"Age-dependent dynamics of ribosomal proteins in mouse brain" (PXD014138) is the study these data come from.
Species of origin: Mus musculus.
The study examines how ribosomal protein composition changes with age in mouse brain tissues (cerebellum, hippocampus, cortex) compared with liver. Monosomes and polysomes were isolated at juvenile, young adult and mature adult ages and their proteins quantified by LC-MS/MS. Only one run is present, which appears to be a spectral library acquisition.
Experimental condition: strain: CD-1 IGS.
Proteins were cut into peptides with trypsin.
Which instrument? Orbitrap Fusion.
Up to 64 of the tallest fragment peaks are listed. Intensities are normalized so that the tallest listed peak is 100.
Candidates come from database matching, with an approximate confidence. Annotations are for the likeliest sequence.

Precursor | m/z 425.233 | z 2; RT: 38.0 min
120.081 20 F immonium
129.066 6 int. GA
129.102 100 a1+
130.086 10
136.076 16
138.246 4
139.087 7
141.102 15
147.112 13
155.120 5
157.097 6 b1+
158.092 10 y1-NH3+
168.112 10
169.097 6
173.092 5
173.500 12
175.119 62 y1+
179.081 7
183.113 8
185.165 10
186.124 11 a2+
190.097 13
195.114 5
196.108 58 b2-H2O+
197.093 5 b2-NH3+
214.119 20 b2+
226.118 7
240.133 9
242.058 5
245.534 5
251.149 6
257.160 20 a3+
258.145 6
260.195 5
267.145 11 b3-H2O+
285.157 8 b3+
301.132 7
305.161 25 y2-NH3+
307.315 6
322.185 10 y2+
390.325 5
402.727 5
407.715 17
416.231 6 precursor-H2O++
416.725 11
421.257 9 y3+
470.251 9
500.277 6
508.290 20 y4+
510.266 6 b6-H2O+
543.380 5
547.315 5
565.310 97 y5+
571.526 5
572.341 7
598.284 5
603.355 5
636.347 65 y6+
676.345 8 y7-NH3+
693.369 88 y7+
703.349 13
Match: [Formyl]-KGAGSVFR
Probability: 90%
Runners-up: none close
Mods: formylation on the N-terminus
Elemental formula: C37H60N12O11
Theoretical neutral mass: 848.4505 Da
Bond coverage: 7 of 7
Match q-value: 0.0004
From protein: Large ribosomal subunit protein uL2 (Rpl8, P62918)
Species: Mus musculus